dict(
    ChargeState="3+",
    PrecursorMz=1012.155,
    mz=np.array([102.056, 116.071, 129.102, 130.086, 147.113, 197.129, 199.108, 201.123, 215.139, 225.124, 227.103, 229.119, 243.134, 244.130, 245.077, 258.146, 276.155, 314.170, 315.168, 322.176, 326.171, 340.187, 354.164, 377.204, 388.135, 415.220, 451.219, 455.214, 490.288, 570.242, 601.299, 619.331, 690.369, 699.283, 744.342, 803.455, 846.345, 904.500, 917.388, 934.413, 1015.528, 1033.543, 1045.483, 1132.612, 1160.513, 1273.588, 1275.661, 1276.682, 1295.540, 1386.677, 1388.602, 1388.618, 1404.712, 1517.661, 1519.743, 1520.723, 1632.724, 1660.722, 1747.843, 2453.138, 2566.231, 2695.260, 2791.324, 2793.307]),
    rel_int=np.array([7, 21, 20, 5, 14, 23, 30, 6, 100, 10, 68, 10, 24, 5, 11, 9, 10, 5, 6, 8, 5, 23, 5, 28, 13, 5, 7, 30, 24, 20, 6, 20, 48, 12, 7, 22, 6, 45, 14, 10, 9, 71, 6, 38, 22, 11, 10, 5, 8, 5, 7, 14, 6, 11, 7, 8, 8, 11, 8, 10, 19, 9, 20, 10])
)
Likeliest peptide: unassigned
Observed mass: 3033.443 Da

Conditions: This one is from Bacillus subtilis subsp. subtilis str. 168. The sample: strain: 168. The protease used was trypsin. Measurements were performed with Q Exactive as the instrument.